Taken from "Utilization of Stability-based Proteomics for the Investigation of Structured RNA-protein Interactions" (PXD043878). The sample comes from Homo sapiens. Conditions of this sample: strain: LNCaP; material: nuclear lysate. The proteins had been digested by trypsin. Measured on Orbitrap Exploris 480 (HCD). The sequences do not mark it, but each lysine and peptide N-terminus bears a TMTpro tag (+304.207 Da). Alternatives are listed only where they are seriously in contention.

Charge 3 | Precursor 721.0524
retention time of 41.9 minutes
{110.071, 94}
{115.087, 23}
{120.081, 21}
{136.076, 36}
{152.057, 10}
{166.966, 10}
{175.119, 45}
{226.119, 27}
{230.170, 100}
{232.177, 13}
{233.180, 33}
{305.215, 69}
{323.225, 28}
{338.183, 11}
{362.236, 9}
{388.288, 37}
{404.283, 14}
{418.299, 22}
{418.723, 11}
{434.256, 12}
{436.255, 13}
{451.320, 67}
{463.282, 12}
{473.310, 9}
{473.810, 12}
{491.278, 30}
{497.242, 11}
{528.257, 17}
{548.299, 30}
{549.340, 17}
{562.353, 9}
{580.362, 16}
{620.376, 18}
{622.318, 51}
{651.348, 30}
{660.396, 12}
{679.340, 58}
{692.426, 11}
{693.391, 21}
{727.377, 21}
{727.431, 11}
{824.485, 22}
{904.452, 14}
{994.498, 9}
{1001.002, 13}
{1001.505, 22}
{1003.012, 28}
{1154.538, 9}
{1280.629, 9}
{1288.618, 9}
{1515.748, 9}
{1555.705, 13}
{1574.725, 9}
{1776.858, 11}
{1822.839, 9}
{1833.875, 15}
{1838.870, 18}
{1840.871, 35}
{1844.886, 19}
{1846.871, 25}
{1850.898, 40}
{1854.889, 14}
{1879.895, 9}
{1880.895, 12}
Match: GEGMPQYRNPFEK
Certainty: 0.99
Mods: only the fixed ones | Molecular formula: C84[13C]14H151N21[15N]4O27S | Calculated mass: 2160.1283 Da | Error: +3.3 ppm | Intensity explained: 30% | Bond coverage: 9 of 12 | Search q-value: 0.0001 | Source protein: DnaJ homolog subfamily A member 2 (DNAJA2, O60884) | Protein positions: 314-326 | Protein's organism: Homo sapiens | Order not fixed by the main ion series: P5-Q6, Y7-N9
What each peak is: 451.320 is y1 | 580.362 is y2 | 727.431 is y3 | 824.485 is y4 | 362.236 is b1 | 491.278 is b2 | 548.299 is b3 | 679.340 is b4 | 904.452 is b6 | 562.353 is y2-H2O | 463.282 is a2 | 651.348 is a4 | 120.081 is immonium F | 136.076 is immonium Y | 305.215 is cleaved tag